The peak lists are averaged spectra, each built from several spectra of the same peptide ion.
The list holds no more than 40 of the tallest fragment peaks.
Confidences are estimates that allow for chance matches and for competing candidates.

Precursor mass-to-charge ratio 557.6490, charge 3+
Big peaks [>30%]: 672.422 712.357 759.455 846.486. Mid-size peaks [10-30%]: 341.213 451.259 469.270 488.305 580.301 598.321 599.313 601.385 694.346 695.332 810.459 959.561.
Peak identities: y8 at 846.49; y7 at 759.46; b6 at 712.36; y6 at 672.42; y5 at 601.39; b5 at 598.32; y4 at 488.31; b3 at 341.21; b6-NH3 at 695.33; b6-H2O at 694.35; b4 at 469.27; b4-H2O at 451.26; y9 at 959.56; b5-H2O at 580.30
Rank 1: QLVQENISSALDILK
P(correct): 0.99
Modifications: none | Monoisotopic mass: 1669.9251 Da | Share of listed intensity explained: 95% | Backbone bonds with an ion: 9 of 14 | Residues whose order the peaks leave open: Q1-V3, D12-K15

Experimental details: Sample source (organism): Zea mays. The method of fragmentation was CID.